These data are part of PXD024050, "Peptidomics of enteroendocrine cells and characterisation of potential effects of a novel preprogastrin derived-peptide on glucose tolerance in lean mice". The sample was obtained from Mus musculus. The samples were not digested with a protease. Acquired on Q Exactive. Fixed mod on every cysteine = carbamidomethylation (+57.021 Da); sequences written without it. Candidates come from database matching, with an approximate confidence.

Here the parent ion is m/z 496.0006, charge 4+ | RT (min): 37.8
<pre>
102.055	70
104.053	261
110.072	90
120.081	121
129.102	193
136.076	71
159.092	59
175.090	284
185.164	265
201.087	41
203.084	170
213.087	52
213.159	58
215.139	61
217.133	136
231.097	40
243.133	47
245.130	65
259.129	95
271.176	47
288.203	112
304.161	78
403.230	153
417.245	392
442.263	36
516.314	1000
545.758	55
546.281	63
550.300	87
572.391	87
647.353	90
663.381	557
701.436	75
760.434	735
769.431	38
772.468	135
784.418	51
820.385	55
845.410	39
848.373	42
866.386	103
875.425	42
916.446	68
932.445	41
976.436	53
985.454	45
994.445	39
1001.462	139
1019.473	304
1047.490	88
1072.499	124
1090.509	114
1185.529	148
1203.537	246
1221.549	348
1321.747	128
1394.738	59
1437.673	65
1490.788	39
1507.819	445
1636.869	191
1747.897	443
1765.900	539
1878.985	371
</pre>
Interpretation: MAGSSRKEAESSPFVERL - 90%
Bonds covered: 7 of 17
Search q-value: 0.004
Measured neutral mass: 1979.973 Da
Order not shown by the fragments: M1-A2, G3-E10, R17-L18
Peak annotations: 102.055 is E immonium, 104.053 is M immonium, 120.081 is F immonium, 175.090 is a(2), 201.087 is int. EA, 203.084 is b(2), 217.133 is int. PF-CO, 245.130 is int. PF, 271.176 is y(2)-NH3, 288.203 is y(2), 417.245 is y(3), 516.314 is y(4), 663.381 is y(5), 760.434 is y(6), 916.446 is b(17)-H2O^2, 1047.490 is b(10), 1203.537 is b(12)-H2O, 1221.549 is b(12)